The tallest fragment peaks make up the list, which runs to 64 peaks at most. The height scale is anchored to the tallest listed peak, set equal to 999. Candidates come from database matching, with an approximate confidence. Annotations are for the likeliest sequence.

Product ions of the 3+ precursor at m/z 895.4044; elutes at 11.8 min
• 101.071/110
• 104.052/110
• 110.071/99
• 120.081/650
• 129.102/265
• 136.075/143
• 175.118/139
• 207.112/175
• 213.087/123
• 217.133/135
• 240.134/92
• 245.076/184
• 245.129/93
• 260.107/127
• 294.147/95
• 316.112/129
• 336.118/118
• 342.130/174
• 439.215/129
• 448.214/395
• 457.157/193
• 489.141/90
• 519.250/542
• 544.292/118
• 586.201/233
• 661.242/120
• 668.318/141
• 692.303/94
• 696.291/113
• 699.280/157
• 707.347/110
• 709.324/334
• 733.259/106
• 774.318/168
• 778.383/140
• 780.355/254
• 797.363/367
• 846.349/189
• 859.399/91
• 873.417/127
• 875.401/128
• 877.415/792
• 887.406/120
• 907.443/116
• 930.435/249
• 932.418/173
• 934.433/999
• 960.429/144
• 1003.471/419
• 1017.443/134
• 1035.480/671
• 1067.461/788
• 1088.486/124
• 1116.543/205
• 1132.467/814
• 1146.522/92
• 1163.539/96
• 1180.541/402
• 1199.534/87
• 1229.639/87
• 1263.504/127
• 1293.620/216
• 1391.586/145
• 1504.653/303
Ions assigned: {"294.147": "y2 +M[+15.9949]K", "544.292": "y4 +HL", "707.347": "y5 +Y", "778.383": "y6 +A", "907.443": "y7 +E", "1067.461": "y8 +C[+57.0215]", "1180.541": "y9 +I", "1293.620": "y10 +L", "668.318": "b6", "797.363": "b7 +E", "960.429": "b8 +Y", "1017.443": "b9 +G", "1132.467": "b10 +D", "1263.504": "b11 +M", "1391.586": "b12 +Q", "696.291": "b12^2+", "1504.653": "b13 +L", "129.102": "y1-H2O", "1116.543": "y9-CH4SO", "1163.539": "y9-NH3", "1229.639": "y10-CH4SO", "336.118": "int(YGD)", "101.071": "imm Q", "104.052": "imm M", "110.071": "imm H", "136.075": "imm Y"}
Proposed peptides: {"M[+15.9949]VHNGIEYGDMQLIC[+57.0215]EAYHLM[+15.9949]K": 0.99}
Mods: oxidation on M1, carbamidomethylation on C15 and oxidation on M21
Chemical formula: C115H178N30O36S4
Calculated mass: 2683.1903 Da
Error: +0.4 ppm
Bonds covered: 14 of 21
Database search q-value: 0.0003
Neutral mass: 2683.191 Da
Order taken from the database: M1-I6, H19-L20, M21-K22

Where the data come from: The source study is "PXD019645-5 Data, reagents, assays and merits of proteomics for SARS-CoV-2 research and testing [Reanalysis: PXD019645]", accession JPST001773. The protease used was trypsin. MS/MS acquired on Orbitrap Fusion Lumos.